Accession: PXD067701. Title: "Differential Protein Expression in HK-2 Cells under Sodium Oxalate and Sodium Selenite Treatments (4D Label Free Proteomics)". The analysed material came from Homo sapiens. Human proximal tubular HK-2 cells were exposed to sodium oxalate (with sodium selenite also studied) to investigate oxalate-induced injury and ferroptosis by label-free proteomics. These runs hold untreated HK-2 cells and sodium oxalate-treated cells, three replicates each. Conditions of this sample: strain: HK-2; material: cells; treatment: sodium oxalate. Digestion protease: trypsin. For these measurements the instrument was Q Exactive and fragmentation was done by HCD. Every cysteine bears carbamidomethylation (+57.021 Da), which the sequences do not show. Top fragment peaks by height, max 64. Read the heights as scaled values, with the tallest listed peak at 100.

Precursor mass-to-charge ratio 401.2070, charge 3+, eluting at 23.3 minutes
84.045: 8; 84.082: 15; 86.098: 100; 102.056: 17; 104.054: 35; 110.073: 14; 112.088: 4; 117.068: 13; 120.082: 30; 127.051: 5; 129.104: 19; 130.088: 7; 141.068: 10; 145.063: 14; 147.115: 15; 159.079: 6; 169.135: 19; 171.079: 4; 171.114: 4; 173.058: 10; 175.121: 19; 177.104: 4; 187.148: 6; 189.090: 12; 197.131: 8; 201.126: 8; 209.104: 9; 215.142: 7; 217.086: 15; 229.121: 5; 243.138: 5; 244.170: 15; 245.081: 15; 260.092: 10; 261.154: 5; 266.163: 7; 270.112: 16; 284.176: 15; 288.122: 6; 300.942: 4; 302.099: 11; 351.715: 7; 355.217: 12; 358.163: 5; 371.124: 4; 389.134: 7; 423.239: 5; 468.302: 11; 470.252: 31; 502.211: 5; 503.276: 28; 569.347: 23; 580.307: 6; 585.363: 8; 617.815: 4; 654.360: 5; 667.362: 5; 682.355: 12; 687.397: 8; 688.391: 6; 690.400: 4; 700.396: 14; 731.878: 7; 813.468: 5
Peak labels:
84.045 → imm. E-H2O
84.082 → imm. K-NH3
86.098 → imm. L/I
102.056 → imm. E
104.054 → imm. M
110.073 → imm. H
117.068 → a2
127.051 → b2-H2O
129.104 → y1-H2O
130.088 → y1-NH3
145.063 → b2
147.115 → y1
260.092 → b3
266.163 → y2-H2O
284.176 → y2
355.217 → y3
358.163 → DEL internal
371.124 → b4-H2O
389.134 → b4
423.239 → TLAH internal
468.302 → y4
502.211 → b5
569.347 → y5
700.396 → y6
813.468 → y7
Putative peptide: SGDELMTLAHK (confident)
Modified residues: none; Calculated mass: 1200.5809 Da; Explained intensity: 50%; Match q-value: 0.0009; From protein: Serine-threonine kinase receptor-associated protein (STRAP, Q9Y3F4); Observed mass: 1200.599 Da; Order not fixed by the main ion series: S1-G2